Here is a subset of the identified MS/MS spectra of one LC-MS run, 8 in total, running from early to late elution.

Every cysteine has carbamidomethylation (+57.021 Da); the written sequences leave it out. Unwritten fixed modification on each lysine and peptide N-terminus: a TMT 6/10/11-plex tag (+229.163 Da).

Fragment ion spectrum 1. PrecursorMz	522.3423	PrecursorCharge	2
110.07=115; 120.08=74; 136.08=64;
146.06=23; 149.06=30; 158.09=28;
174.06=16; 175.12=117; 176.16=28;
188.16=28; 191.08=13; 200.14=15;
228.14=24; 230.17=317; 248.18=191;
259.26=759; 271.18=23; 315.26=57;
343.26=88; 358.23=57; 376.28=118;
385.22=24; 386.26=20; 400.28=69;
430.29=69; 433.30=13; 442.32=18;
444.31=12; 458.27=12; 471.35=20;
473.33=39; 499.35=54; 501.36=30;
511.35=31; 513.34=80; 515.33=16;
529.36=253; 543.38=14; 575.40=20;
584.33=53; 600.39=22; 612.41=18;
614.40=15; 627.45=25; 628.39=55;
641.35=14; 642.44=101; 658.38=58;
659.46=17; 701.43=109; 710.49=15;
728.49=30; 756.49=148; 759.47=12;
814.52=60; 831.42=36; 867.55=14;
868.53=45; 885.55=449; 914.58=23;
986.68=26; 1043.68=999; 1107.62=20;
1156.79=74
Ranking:
* LSVINLR: 0.98
Molecular formula: C44[13C]4H87N12[15N]O12 | Observed mass: 1042.670 Da
Explained peaks:
110.07=115 [n/a]; 120.08=74 [n/a]; 136.08=64 [n/a];
146.06=23 [n/a]; 149.06=30 [n/a]; 158.09=28 [y1-NH3];
174.06=16 [n/a]; 175.12=117 [y1]; 176.16=28 [n/a];
188.16=28 [n/a]; 191.08=13 [n/a]; 200.14=15 [n/a];
228.14=24 [n/a]; 230.17=317 [intact tag]; 248.18=191 [n/a];
259.26=759 [n/a]; 271.18=23 [y2-NH3]; 315.26=57 [a1];
343.26=88 [b1]; 358.23=57 [n/a]; 376.28=118 [n/a];
385.22=24 [y3-NH3]; 386.26=20 [n/a]; 400.28=69 [n/a];
430.29=69 [b2]; 433.30=13 [n/a]; 442.32=18 [n/a];
444.31=12 [n/a]; 458.27=12 [n/a]; 471.35=20 [n/a];
473.33=39 [n/a]; 499.35=54 [n/a]; 501.36=30 [a3];
511.35=31 [b3-H2O]; 513.34=80 [precursor-H2O^2]; 515.33=16 [y4];
529.36=253 [b3]; 543.38=14 [n/a]; 575.40=20 [n/a];
584.33=53 [n/a]; 600.39=22 [n/a]; 612.41=18 [n/a];
614.40=15 [y5]; 627.45=25 [n/a]; 628.39=55 [n/a];
641.35=14 [n/a]; 642.44=101 [b4]; 658.38=58 [n/a];
659.46=17 [n/a]; 701.43=109 [y6]; 710.49=15 [n/a];
728.49=30 [a5]; 756.49=148 [b5]; 759.47=12 [n/a];
814.52=60 [n/a]; 831.42=36 [n/a]; 867.55=14 [n/a];
868.53=45 [n/a]; 885.55=449 [n/a]; 914.58=23 [n/a];
986.68=26 [n/a]; 1043.68=999 [precursor]; 1107.62=20 [n/a];
1156.79=74 [n/a]

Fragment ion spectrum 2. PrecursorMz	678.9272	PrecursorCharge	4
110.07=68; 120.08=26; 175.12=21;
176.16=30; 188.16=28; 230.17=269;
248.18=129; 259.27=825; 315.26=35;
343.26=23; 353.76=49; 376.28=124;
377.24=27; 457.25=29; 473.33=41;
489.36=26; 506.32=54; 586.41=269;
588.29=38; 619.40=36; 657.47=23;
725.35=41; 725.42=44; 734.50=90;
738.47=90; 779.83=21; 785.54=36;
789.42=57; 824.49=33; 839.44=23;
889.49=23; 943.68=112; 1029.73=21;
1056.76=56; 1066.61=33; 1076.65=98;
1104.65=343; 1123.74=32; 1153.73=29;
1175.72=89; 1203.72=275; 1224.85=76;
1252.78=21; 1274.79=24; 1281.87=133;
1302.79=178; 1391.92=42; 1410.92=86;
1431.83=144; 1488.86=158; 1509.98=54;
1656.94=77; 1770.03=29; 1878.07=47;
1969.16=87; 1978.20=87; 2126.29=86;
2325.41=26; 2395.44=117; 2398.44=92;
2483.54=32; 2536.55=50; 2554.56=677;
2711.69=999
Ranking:
* FKPSGEVVEGPAIKPLK: 0.99
Molecular formula: C116[13C]16H218N24[15N]4O31 | Observed mass: 2711.680 Da
Explained peaks:
110.07=68 [n/a]; 120.08=26 [immonium F]; 175.12=21 [n/a];
176.16=30 [n/a]; 188.16=28 [n/a]; 230.17=269 [intact tag];
248.18=129 [n/a]; 259.27=825 [n/a]; 315.26=35 [n/a];
343.26=23 [n/a]; 353.76=49 [n/a]; 376.28=124 [y1];
377.24=27 [b1]; 457.25=29 [n/a]; 473.33=41 [n/a];
489.36=26 [y2]; 506.32=54 [n/a]; 586.41=269 [y3];
588.29=38 [n/a]; 619.40=36 [n/a]; 657.47=23 [n/a];
725.35=41 [n/a]; 725.42=44 [n/a]; 734.50=90 [b2];
738.47=90 [n/a]; 779.83=21 [n/a]; 785.54=36 [n/a];
789.42=57 [n/a]; 824.49=33 [n/a]; 839.44=23 [n/a];
889.49=23 [n/a]; 943.68=112 [y4]; 1029.73=21 [n/a];
1056.76=56 [y5]; 1066.61=33 [n/a]; 1076.65=98 [a6];
1104.65=343 [b6]; 1123.74=32 [n/a]; 1153.73=29 [n/a];
1175.72=89 [a7]; 1203.72=275 [b7]; 1224.85=76 [y7];
1252.78=21 [n/a]; 1274.79=24 [a8]; 1281.87=133 [y8];
1302.79=178 [b8]; 1391.92=42 [n/a]; 1410.92=86 [y9];
1431.83=144 [b9]; 1488.86=158 [b10]; 1509.98=54 [y10];
1656.94=77 [b12]; 1770.03=29 [b13]; 1878.07=47 [n/a];
1969.16=87 [n/a]; 1978.20=87 [n/a]; 2126.29=86 [n/a];
2325.41=26 [n/a]; 2395.44=117 [n/a]; 2398.44=92 [n/a];
2483.54=32 [n/a]; 2536.55=50 [n/a]; 2554.56=677 [n/a];
2711.69=999 [n/a]

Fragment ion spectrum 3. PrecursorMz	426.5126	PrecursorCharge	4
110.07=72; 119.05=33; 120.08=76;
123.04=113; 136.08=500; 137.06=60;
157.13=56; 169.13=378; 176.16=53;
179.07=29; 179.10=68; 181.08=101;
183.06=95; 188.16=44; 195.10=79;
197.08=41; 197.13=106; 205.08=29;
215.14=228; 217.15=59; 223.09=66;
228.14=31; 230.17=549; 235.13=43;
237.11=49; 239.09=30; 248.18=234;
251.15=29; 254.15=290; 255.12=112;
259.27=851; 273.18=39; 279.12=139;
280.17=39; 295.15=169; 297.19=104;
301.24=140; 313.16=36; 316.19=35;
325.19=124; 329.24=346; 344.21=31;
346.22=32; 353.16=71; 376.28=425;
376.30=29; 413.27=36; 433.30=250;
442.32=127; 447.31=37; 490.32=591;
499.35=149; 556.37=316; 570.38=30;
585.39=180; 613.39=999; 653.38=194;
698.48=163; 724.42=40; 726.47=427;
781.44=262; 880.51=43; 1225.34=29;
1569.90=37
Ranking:
* VIGGGLPVGAYGGK: 0.99
Molecular formula: C73[13C]8H133N17[15N]2O20 | Observed mass: 1702.021 Da
Explained peaks:
110.07=72 [n/a]; 119.05=33 [n/a]; 120.08=76 [n/a];
123.04=113 [n/a]; 136.08=500 [immonium Y]; 137.06=60 [n/a];
157.13=56 [n/a]; 169.13=378 [internal-PV-CO]; 176.16=53 [n/a];
179.07=29 [n/a]; 179.10=68 [n/a]; 181.08=101 [n/a];
183.06=95 [n/a]; 188.16=44 [n/a]; 195.10=79 [n/a];
197.08=41 [n/a]; 197.13=106 [internal-PV]; 205.08=29 [n/a];
215.14=228 [n/a]; 217.15=59 [y2^2]; 223.09=66 [n/a];
228.14=31 [internal-IGG]; 230.17=549 [intact tag]; 235.13=43 [n/a];
237.11=49 [n/a]; 239.09=30 [n/a]; 248.18=234 [n/a];
251.15=29 [n/a]; 254.15=290 [internal-PVG]; 255.12=112 [n/a];
259.27=851 [n/a]; 273.18=39 [n/a]; 279.12=139 [n/a];
280.17=39 [n/a]; 295.15=169 [n/a]; 297.19=104 [n/a];
301.24=140 [a1]; 313.16=36 [n/a]; 316.19=35 [n/a];
325.19=124 [internal-GGLP]; 329.24=346 [b1]; 344.21=31 [n/a];
346.22=32 [n/a]; 353.16=71 [n/a]; 376.28=425 [y1];
376.30=29 [n/a]; 413.27=36 [n/a]; 433.30=250 [y2];
442.32=127 [b2]; 447.31=37 [n/a]; 490.32=591 [y3];
499.35=149 [b3]; 556.37=316 [b4]; 570.38=30 [n/a];
585.39=180 [a5]; 613.39=999 [b5]; 653.38=194 [y4];
698.48=163 [a6]; 724.42=40 [y5]; 726.47=427 [b6];
781.44=262 [y6]; 880.51=43 [y7]; 1225.34=29 [n/a];
1569.90=37 [n/a]

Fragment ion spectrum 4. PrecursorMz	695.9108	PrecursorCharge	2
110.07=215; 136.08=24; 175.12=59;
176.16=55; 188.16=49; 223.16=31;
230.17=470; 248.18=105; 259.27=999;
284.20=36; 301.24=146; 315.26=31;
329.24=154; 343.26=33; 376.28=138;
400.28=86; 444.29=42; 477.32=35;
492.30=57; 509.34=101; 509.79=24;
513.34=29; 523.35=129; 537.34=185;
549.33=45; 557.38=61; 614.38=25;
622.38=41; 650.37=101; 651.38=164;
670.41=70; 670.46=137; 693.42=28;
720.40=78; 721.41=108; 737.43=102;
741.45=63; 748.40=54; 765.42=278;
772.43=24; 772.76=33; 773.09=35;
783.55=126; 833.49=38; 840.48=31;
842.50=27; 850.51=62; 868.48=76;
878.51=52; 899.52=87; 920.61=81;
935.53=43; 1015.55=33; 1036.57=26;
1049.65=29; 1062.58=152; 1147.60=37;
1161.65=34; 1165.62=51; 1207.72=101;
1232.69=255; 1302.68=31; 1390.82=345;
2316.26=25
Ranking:
* VYGTAFFK: 0.99
Molecular formula: C63[13C]8H105N11[15N]2O15 | Observed mass: 1389.807 Da
Explained peaks:
110.07=215 [n/a]; 136.08=24 [immonium Y]; 175.12=59 [n/a];
176.16=55 [n/a]; 188.16=49 [n/a]; 223.16=31 [n/a];
230.17=470 [intact tag]; 248.18=105 [n/a]; 259.27=999 [n/a];
284.20=36 [n/a]; 301.24=146 [a1]; 315.26=31 [n/a];
329.24=154 [b1]; 343.26=33 [n/a]; 376.28=138 [y1];
400.28=86 [n/a]; 444.29=42 [n/a]; 477.32=35 [n/a];
492.30=57 [b2]; 509.34=101 [n/a]; 509.79=24 [n/a];
513.34=29 [n/a]; 523.35=129 [y2]; 537.34=185 [n/a];
549.33=45 [b3]; 557.38=61 [n/a]; 614.38=25 [n/a];
622.38=41 [a4]; 650.37=101 [b4]; 651.38=164 [n/a];
670.41=70 [y3]; 670.46=137 [n/a]; 693.42=28 [a5];
720.40=78 [n/a]; 721.41=108 [b5]; 737.43=102 [n/a];
741.45=63 [y4]; 748.40=54 [n/a]; 765.42=278 [n/a];
772.43=24 [n/a]; 772.76=33 [n/a]; 773.09=35 [n/a];
783.55=126 [n/a]; 833.49=38 [n/a]; 840.48=31 [a6];
842.50=27 [y5]; 850.51=62 [n/a]; 868.48=76 [b6];
878.51=52 [n/a]; 899.52=87 [y6]; 920.61=81 [n/a];
935.53=43 [n/a]; 1015.55=33 [b7]; 1036.57=26 [n/a];
1049.65=29 [n/a]; 1062.58=152 [y7]; 1147.60=37 [n/a];
1161.65=34 [n/a]; 1165.62=51 [n/a]; 1207.72=101 [n/a];
1232.69=255 [n/a]; 1302.68=31 [n/a]; 1390.82=345 [precursor];
2316.26=25 [n/a]
Likely interfering peptide: LGHNNIGTEHILLGLVR, 3+, precursor 695.74. Ions: 175.12: y1 | 400.28: b2 | 444.29: y4 | 537.34: b3 | 557.38: y5 | 651.38: b4 | 670.46: y6 | 765.42: b5 | 783.55: y7 | 878.51: b6 | 920.61: y8 | 935.53: b7 | 1036.57: b8 | 1049.65: y9 | 1165.62: b9 | 1207.72: y11 | 1302.68: b10

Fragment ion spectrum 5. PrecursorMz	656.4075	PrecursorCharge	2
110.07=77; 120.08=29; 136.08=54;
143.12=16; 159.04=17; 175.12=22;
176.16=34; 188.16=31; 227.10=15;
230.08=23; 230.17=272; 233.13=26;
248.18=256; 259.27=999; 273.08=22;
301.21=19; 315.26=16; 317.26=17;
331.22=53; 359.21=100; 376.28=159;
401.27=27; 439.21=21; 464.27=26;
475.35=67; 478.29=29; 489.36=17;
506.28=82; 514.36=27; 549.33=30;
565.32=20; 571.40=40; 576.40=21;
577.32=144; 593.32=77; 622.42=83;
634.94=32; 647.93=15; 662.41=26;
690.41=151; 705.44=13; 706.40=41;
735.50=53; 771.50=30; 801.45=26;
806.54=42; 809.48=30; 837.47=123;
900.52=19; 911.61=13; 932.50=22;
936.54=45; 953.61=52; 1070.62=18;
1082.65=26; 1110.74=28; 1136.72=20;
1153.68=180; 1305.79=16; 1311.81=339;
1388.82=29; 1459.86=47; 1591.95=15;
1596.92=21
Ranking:
* EFALFVK: 0.99
Molecular formula: C59[13C]8H104N10[15N]2O14 | Observed mass: 1310.800 Da
Explained peaks:
110.07=77 [n/a]; 120.08=29 [immonium F]; 136.08=54 [n/a];
143.12=16 [n/a]; 159.04=17 [n/a]; 175.12=22 [n/a];
176.16=34 [n/a]; 188.16=31 [n/a]; 227.10=15 [n/a];
230.08=23 [n/a]; 230.17=272 [intact tag]; 233.13=26 [n/a];
248.18=256 [n/a]; 259.27=999 [n/a]; 273.08=22 [n/a];
301.21=19 [n/a]; 315.26=16 [n/a]; 317.26=17 [n/a];
331.22=53 [a1]; 359.21=100 [b1]; 376.28=159 [y1];
401.27=27 [n/a]; 439.21=21 [n/a]; 464.27=26 [n/a];
475.35=67 [y2]; 478.29=29 [a2]; 489.36=17 [n/a];
506.28=82 [b2]; 514.36=27 [n/a]; 549.33=30 [a3];
565.32=20 [n/a]; 571.40=40 [n/a]; 576.40=21 [n/a];
577.32=144 [b3]; 593.32=77 [n/a]; 622.42=83 [y3];
634.94=32 [n/a]; 647.93=15 [n/a]; 662.41=26 [a4];
690.41=151 [b4]; 705.44=13 [n/a]; 706.40=41 [n/a];
735.50=53 [y4]; 771.50=30 [n/a]; 801.45=26 [n/a];
806.54=42 [y5]; 809.48=30 [a5]; 837.47=123 [b5];
900.52=19 [n/a]; 911.61=13 [n/a]; 932.50=22 [n/a];
936.54=45 [b6]; 953.61=52 [y6]; 1070.62=18 [n/a];
1082.65=26 [n/a]; 1110.74=28 [n/a]; 1136.72=20 [n/a];
1153.68=180 [n/a]; 1305.79=16 [n/a]; 1311.81=339 [precursor];
1388.82=29 [n/a]; 1459.86=47 [n/a]; 1591.95=15 [n/a];
1596.92=21 [n/a]

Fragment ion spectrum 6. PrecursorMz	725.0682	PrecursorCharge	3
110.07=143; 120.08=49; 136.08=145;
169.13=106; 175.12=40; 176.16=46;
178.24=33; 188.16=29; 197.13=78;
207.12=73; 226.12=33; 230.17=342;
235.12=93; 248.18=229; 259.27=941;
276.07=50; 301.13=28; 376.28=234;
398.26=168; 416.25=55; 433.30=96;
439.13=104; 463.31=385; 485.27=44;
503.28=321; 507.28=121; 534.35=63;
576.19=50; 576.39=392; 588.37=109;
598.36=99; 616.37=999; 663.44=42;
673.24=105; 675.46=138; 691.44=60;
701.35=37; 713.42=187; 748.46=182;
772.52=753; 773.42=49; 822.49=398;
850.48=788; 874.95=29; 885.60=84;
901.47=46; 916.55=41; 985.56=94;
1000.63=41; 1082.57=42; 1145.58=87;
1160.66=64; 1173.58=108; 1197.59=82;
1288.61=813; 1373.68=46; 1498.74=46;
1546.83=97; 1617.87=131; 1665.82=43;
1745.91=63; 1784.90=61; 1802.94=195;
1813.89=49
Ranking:
* WSLPHYCDLPVISK: 0.99
Molecular formula: C96[13C]8H159N21[15N]2O25S | Observed mass: 2172.183 Da
Explained peaks:
110.07=143 [immonium H]; 120.08=49 [n/a]; 136.08=145 [immonium Y];
169.13=106 [internal-PV-CO]; 175.12=40 [n/a]; 176.16=46 [n/a];
178.24=33 [n/a]; 188.16=29 [n/a]; 197.13=78 [internal-PV];
207.12=73 [internal-PH-CO]; 226.12=33 [n/a]; 230.17=342 [intact tag];
235.12=93 [internal-PH]; 248.18=229 [n/a]; 259.27=941 [n/a];
276.07=50 [internal-CD]; 301.13=28 [internal-HY]; 376.28=234 [y1];
398.26=168 [n/a]; 416.25=55 [b1]; 433.30=96 [n/a];
439.13=104 [internal-YCD]; 463.31=385 [y2]; 485.27=44 [b2-H2O];
503.28=321 [b2]; 507.28=121 [b6^2]; 534.35=63 [n/a];
576.19=50 [internal-HYCD]; 576.39=392 [y3]; 588.37=109 [a3];
598.36=99 [b3-H2O]; 616.37=999 [b3]; 663.44=42 [n/a];
673.24=105 [internal-PHYCD]; 675.46=138 [y4]; 691.44=60 [n/a];
701.35=37 [b9^2]; 713.42=187 [b4]; 748.46=182 [n/a];
772.52=753 [y5]; 773.42=49 [n/a]; 822.49=398 [a5];
850.48=788 [b5]; 874.95=29 [n/a]; 885.60=84 [y6];
901.47=46 [n/a]; 916.55=41 [n/a]; 985.56=94 [n/a];
1000.63=41 [y7]; 1082.57=42 [n/a]; 1145.58=87 [a7];
1160.66=64 [y8]; 1173.58=108 [b7]; 1197.59=82 [n/a];
1288.61=813 [b8]; 1373.68=46 [n/a]; 1498.74=46 [b10];
1546.83=97 [n/a]; 1617.87=131 [n/a]; 1665.82=43 [n/a];
1745.91=63 [n/a]; 1784.90=61 [n/a]; 1802.94=195 [n/a];
1813.89=49 [n/a]

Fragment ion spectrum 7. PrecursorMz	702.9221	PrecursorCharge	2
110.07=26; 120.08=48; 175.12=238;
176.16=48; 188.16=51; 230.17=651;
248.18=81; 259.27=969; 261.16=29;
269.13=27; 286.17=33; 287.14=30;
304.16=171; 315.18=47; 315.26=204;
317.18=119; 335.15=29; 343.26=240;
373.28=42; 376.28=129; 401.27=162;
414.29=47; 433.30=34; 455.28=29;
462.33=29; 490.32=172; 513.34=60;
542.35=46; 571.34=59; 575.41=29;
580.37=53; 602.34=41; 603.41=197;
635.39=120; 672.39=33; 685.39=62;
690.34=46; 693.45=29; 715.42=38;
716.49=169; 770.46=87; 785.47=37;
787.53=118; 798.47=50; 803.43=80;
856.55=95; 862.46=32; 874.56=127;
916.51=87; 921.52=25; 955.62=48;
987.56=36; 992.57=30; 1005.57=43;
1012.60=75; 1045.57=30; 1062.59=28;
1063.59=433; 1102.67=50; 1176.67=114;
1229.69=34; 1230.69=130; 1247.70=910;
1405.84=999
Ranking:
* IAAGIDFSLIR: 0.90
Molecular formula: C62[13C]4H110N15[15N]O17 | Observed mass: 1403.830 Da
Explained peaks:
110.07=26 [n/a]; 120.08=48 [immonium F]; 175.12=238 [y1];
176.16=48 [n/a]; 188.16=51 [n/a]; 230.17=651 [intact tag];
248.18=81 [n/a]; 259.27=969 [n/a]; 261.16=29 [n/a];
269.13=27 [n/a]; 286.17=33 [n/a]; 287.14=30 [n/a];
304.16=171 [n/a]; 315.18=47 [n/a]; 315.26=204 [a1];
317.18=119 [n/a]; 335.15=29 [n/a]; 343.26=240 [b1];
373.28=42 [n/a]; 376.28=129 [n/a]; 401.27=162 [n/a];
414.29=47 [b2]; 433.30=34 [n/a]; 455.28=29 [n/a];
462.33=29 [n/a]; 490.32=172 [n/a]; 513.34=60 [n/a];
542.35=46 [b4]; 571.34=59 [n/a]; 575.41=29 [n/a];
580.37=53 [n/a]; 602.34=41 [n/a]; 603.41=197 [n/a];
635.39=120 [y5]; 672.39=33 [n/a]; 685.39=62 [n/a];
690.34=46 [n/a]; 693.45=29 [n/a]; 715.42=38 [n/a];
716.49=169 [n/a]; 770.46=87 [b6]; 785.47=37 [n/a];
787.53=118 [n/a]; 798.47=50 [n/a]; 803.43=80 [n/a];
856.55=95 [n/a]; 862.46=32 [n/a]; 874.56=127 [n/a];
916.51=87 [n/a]; 921.52=25 [n/a]; 955.62=48 [n/a];
987.56=36 [n/a]; 992.57=30 [n/a]; 1005.57=43 [n/a];
1012.60=75 [n/a]; 1045.57=30 [y10-NH3]; 1062.59=28 [y10];
1063.59=433 [n/a]; 1102.67=50 [n/a]; 1176.67=114 [n/a];
1229.69=34 [n/a]; 1230.69=130 [n/a]; 1247.70=910 [n/a];
1405.84=999 [n/a]

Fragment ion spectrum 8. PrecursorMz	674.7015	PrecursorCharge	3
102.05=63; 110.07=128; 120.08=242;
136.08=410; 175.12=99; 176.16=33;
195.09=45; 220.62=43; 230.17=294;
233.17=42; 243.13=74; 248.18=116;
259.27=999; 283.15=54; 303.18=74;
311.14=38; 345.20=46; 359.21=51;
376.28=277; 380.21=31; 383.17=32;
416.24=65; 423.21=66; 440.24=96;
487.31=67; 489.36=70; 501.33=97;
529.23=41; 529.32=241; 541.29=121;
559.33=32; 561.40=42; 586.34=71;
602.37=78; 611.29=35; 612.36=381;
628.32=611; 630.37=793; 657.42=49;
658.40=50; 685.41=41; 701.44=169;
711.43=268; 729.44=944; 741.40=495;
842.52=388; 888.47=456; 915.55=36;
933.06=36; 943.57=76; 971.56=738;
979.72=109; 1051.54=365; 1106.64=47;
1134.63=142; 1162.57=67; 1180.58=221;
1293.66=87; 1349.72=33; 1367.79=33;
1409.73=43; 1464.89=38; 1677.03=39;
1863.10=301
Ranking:
* EGLTVLEYFISTHGAR: 0.99
Molecular formula: C89[13C]4H145N22[15N]O27 | Observed mass: 2021.083 Da
Explained peaks:
102.05=63 [immonium E]; 110.07=128 [immonium H]; 120.08=242 [immonium F];
136.08=410 [immonium Y]; 175.12=99 [y1]; 176.16=33 [n/a];
195.09=45 [internal-HG]; 220.62=43 [y4^2]; 230.17=294 [intact tag];
233.17=42 [n/a]; 243.13=74 [internal-LE]; 248.18=116 [n/a];
259.27=999 [n/a]; 283.15=54 [internal-YF-CO]; 303.18=74 [y3];
311.14=38 [internal-YF]; 345.20=46 [n/a]; 359.21=51 [b1];
376.28=277 [n/a]; 380.21=31 [n/a]; 383.17=32 [internal-STHG];
416.24=65 [b2]; 423.21=66 [y4-NH3]; 440.24=96 [y4];
487.31=67 [n/a]; 489.36=70 [n/a]; 501.33=97 [a3];
529.23=41 [n/a]; 529.32=241 [b3]; 541.29=121 [y5];
559.33=32 [n/a]; 561.40=42 [n/a]; 586.34=71 [n/a];
602.37=78 [a4]; 611.29=35 [y6-NH3]; 612.36=381 [b4-H2O];
628.32=611 [y6]; 630.37=793 [b4]; 657.42=49 [n/a];
658.40=50 [n/a]; 685.41=41 [n/a]; 701.44=169 [a5];
711.43=268 [b5-H2O]; 729.44=944 [b5]; 741.40=495 [y7];
842.52=388 [b6]; 888.47=456 [y8]; 915.55=36 [n/a];
933.06=36 [n/a]; 943.57=76 [a7]; 971.56=738 [b7];
979.72=109 [n/a]; 1051.54=365 [y9]; 1106.64=47 [a8];
1134.63=142 [b8]; 1162.57=67 [y10-H2O]; 1180.58=221 [y10];
1293.66=87 [y11]; 1349.72=33 [n/a]; 1367.79=33 [n/a];
1409.73=43 [n/a]; 1464.89=38 [n/a]; 1677.03=39 [n/a];
1863.10=301 [n/a]

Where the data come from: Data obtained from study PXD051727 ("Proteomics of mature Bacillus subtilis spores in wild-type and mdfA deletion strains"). Sampled organism(s): Bacillus subtilis PY79. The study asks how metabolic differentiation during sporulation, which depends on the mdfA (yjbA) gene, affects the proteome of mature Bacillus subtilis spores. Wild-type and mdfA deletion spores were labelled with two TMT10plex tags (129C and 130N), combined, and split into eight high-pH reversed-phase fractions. Recorded for this sample: strain: PY79; material: mature spores; extract: high pH reversed-phase peptide fraction; fraction: 7. Proteins were cut into peptides with trypsin. The instrument in this experiment was Orbitrap Fusion.